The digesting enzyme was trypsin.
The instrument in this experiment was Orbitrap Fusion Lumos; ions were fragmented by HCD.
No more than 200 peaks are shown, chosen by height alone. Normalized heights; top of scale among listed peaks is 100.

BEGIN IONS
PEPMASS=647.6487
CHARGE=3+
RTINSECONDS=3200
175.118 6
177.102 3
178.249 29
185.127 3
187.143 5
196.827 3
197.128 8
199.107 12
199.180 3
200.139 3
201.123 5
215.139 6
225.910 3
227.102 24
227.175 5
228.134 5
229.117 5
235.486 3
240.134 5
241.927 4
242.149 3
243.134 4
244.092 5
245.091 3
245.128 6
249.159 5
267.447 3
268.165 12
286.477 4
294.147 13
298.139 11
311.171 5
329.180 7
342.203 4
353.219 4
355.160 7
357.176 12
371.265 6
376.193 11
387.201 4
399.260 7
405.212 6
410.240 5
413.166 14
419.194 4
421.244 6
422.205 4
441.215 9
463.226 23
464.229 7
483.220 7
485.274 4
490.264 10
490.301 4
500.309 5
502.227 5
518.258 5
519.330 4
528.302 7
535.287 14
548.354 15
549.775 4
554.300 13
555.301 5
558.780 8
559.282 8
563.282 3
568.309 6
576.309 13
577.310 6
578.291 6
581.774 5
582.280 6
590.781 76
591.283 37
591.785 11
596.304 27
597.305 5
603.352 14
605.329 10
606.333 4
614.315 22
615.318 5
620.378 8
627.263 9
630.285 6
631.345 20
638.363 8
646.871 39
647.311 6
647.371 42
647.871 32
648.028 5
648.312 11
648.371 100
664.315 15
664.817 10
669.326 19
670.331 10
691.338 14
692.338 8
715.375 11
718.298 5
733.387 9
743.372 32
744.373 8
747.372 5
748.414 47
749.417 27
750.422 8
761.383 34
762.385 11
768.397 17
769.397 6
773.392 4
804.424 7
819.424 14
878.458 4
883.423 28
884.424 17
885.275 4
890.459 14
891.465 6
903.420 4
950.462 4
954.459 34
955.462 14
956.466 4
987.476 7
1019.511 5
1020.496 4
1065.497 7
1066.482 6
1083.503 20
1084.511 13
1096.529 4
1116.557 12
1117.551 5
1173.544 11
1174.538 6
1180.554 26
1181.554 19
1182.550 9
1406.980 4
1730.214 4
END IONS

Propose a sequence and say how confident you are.
#1 EKDAGIFPEADVDLFM[Oxidation]K [almost certain]

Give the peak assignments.
- y2 +M[Oxidation]K, 294.147
- y3 +F, 441.215
- y4 +L, 554.300
- y5 +D, 669.326
- y6 +V, 768.397
- y7 +D, 883.423
- y8 +A, 954.459
- y9 +E, 1083.503
- y10 +P, 1180.554
- y10²⁺, 590.781
- y11²⁺ +F, 664.315
- b6, 614.315
- b7 +F, 761.383
- b9 +PE, 987.476
- b11 +AD, 1173.544
- y4-CH4SO, 490.301
- y5-CH4SO, 605.329
- y7-CH4SO, 819.424
- y8-CH4SO, 890.459
- y9-H2O, 1065.497
- y9-NH3, 1066.482
- y10-CH4SO, 1116.557
- y10-CH4SO²⁺, 558.780
- y10-H2O²⁺, 581.774
- b2-H2O, 240.134
- b3-H2O, 355.160
- b5-H2O, 483.220
- b6-H2O, 596.304
- b7-H2O, 743.372
- a7, 733.387
- int PE-CO, 199.107
- int DL-CO, 201.123
- int PE, 227.102
- int DL, 229.117
- int AGI, 242.149
- int DAG, 244.092
- int FP, 245.128
- int PEA, 298.139
- int DAGI, 357.176
- int PEAD, 413.166
- int PEADVD, 627.263
- y4 isotope, 555.301
- y10-CH4SO²⁺ isotope, 559.282
- y10-H2O²⁺ isotope, 582.280
- y10²⁺ isotope, 591.283
- y10²⁺ 2nd isotope, 591.785
- b6-H2O isotope, 597.305
- y5-CH4SO isotope, 606.333
- b6 isotope, 615.318
- y11²⁺ isotope, 664.817
- y5 isotope, 670.331
- b7-H2O isotope, 744.373
- b7 isotope, 762.385
- y6 isotope, 769.397
- y7 isotope, 884.424
- y8-CH4SO isotope, 891.465
- y8 isotope, 955.462
- y8 2nd isotope, 956.466
- y9 isotope, 1084.511
- y10-CH4SO isotope, 1117.551
- b11 isotope, 1174.538
- y10 isotope, 1181.554
- y10 2nd isotope, 1182.550

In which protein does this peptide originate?
ABC transporter G family member 35 (ABCG35, Q7PC86), residues 287 to 303; number of other genes with the same peptide: 5.